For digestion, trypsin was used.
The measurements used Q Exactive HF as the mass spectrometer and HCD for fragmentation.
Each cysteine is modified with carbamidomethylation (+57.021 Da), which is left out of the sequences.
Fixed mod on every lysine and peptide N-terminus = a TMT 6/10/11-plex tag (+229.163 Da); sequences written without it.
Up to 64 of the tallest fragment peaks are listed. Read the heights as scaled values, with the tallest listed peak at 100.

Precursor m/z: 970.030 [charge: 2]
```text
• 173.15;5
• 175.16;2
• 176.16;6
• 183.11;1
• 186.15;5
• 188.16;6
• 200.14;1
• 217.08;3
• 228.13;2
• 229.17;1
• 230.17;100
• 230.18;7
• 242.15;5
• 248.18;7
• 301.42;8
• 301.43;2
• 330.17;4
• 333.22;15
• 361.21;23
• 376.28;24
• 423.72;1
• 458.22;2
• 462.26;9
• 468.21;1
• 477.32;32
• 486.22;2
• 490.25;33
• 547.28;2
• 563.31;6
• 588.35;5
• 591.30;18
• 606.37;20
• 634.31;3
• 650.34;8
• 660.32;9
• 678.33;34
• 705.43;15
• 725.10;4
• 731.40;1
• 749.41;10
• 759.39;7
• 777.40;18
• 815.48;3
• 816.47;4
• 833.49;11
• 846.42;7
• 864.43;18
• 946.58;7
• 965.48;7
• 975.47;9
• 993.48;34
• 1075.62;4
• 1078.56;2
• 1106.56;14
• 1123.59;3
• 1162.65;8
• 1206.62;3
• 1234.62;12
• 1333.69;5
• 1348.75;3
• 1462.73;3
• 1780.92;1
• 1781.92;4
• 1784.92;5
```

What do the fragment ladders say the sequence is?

A precursor at m/z 970.030 with charge 2+ means a neutral mass of 1938.045 Da.

y ladder as read from the C-terminus, with water plus a proton (19.018) as the base:
y1 376.28: +357.26 = K(+229.16)
y2 477.32: +101.04 = T
y3 606.37: +129.05 = E
y4 705.43: +99.06 = V
y5 833.49: +128.06 = Q
y6 946.58: +113.09 = L/I
y7 1075.62: +129.04 = E
y8 1162.65: +87.03 = S
y10 1348.75: +186.10 = a gap, perhaps S + V
From the last y ion up to MH+: 590.30 = an open gap

b-ion ladder, read starting at the N-terminus, from a single proton (1.007):
b1 361.21: +360.20 = M with the terminal +229.16
b2 490.25: +129.04 = E
b3 591.30: +101.05 = T
b4 678.33: +87.03 = S
b5 777.40: +99.07 = V
b6 864.43: +87.03 = S
b7 993.48: +129.05 = E
b8 1106.56: +113.08 = L/I
b9 1234.62: +128.06 = Q
b10 1333.69: +99.07 = V
b11 1462.73: +129.04 = E
Beyond the last b ion, up to the whole peptide (MH+, less water): 458.31 = a gap, perhaps K(+229.16) + T

The peptide assignment is METSVSEIQVETK, for which the calculated mass is 1938.039 Da. The ladders do not distinguish L from I.

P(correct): 99%
Fragment assignments: 230.17: tag ion, 678.33: b_4, 993.48: b_7, 490.25: b_2, 477.32: y_2, 376.28: y_1, 361.21: b_1, 606.37: y_3, 864.43: b_6, 777.40: b_5, 591.30: b_3, 705.43: y_4, 333.22: a_1, 1106.56: b_8, 1234.62: b_9, 833.49: y_5, 749.41: a_5, 462.26: a_2, 660.32: b_4-H2O, 975.47: b_7-H2O, 650.34: a_4, 1162.65: y_8, 965.48: a_7, 846.42: b_6-H2O, 759.39: b_5-H2O, 946.58: y_6, 563.31: a_3, 1333.69: b_10, 588.35: y_3-H2O, 242.15: int(IQ), 330.17: int(SEI), 816.47: y_5-NH3, 1075.62: y_7, 1206.62: a_9, 815.48: y_5-H2O, 1348.75: y_10, 1462.73: b_11, 217.08: int(SE), 458.22: int(SEIQ), 228.13: int(QV), 1078.56: a_8, 200.14: int(QV-CO)